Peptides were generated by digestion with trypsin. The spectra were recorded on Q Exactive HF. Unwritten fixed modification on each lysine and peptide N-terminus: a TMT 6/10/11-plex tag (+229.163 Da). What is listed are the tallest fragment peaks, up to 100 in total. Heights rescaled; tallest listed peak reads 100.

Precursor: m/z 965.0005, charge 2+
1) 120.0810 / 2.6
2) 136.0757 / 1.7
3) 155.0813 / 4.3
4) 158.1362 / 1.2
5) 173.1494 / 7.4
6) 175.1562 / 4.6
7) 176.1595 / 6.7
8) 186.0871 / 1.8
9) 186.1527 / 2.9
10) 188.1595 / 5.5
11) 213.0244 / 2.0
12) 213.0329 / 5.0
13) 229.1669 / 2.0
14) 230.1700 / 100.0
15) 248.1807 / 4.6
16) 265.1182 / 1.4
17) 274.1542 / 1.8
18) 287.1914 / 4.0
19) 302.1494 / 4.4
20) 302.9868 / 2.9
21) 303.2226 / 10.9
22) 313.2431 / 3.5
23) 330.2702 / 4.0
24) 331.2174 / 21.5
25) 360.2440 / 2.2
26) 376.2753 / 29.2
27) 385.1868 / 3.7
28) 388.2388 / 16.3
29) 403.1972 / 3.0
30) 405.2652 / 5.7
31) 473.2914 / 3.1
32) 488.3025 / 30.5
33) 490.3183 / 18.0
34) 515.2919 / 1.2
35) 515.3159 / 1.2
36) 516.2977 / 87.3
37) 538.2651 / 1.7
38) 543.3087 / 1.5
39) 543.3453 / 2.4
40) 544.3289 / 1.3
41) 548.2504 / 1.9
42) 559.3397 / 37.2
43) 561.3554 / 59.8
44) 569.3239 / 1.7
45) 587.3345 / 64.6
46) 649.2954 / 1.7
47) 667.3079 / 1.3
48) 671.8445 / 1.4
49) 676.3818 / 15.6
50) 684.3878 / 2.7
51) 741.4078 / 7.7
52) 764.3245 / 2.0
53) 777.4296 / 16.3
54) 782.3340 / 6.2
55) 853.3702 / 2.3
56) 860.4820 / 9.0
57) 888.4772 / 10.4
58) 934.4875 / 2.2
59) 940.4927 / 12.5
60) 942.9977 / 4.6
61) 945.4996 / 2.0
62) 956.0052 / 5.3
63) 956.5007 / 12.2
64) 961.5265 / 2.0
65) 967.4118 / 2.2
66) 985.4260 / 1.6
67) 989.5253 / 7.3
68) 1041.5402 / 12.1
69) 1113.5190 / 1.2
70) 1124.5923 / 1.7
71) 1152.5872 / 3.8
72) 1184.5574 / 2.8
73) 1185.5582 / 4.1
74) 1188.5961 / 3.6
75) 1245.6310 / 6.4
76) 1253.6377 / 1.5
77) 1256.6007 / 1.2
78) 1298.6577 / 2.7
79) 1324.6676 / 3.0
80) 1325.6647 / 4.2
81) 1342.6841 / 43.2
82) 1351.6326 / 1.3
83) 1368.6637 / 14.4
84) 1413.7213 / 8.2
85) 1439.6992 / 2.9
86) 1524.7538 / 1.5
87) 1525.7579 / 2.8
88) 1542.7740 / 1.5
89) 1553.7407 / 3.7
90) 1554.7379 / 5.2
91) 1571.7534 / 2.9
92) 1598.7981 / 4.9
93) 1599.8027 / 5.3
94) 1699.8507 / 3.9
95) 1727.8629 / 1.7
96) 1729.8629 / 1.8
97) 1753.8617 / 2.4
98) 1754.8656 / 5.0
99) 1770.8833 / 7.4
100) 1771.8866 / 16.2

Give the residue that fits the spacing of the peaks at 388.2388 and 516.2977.
Gap 128.0589: glutamine (Q), residue mass 128.0586.

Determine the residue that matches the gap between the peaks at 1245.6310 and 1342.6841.
Spacing 97.0531 -> proline (P), residue mass 97.0528.

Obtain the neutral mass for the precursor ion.
Multiplying (m/z − 1.00728) by 2 gives a neutral mass of 1927.986 Da.

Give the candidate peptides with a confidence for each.
1. TGQAPGFTYTDANK (prob. 0.99)

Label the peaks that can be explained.
120.0810 is imm F; 136.0757 is imm Y; 155.0813 is int. PG; 186.0871 is int. GQ; 230.1700 is cleaved tag; 265.1182 is int. TY; 302.1494 is int. PGF; 303.2226 is a1; 331.2174 is b1; 360.2440 is a2; 376.2753 is y1; 388.2388 is b2; 403.1972 is int. PGFT; 473.2914 is y2-NH3; 488.3025 is a3; 490.3183 is y2; 516.2977 is b3; 543.3453 is y3-H2O; 544.3289 is y3-NH3; 559.3397 is a4; 561.3554 is y3; 569.3239 is b4-H2O; 587.3345 is b4; 667.3079 is int. PGFTYT; 671.8445 is y10++; 676.3818 is y4; 684.3878 is b5; 741.4078 is b6; 777.4296 is y5; 860.4820 is a7; 888.4772 is b7; 940.4927 is y6; 956.0052 is precursor-H2O++; 956.5007 is precursor-NH3++; 961.5265 is a8; 989.5253 is b8; 1041.5402 is y7; 1124.5923 is a9; 1152.5872 is b9; 1245.6310 is y9; 1253.6377 is b10; 1324.6676 is y10-H2O; 1325.6647 is y10-NH3; 1342.6841 is y10; 1351.6326 is b11-NH3; 1368.6637 is b11; 1413.7213 is y11; 1439.6992 is b12; 1524.7538 is y12-NH3; 1553.7407 is b13; 1554.7379 is b13 13C; 1598.7981 is y13; 1599.8027 is y13 13C

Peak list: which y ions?
y1, y2, y3, y4, y5, y6, y7, y9, y10, y11 and y13.

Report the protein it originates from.
Cytochrome c (CYCS, P00004), residues 41 to 54.

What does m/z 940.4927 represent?
The peak at m/z 940.4927 is y6: the last 6 residues (YTDANK), charge 1+.

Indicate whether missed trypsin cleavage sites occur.
No.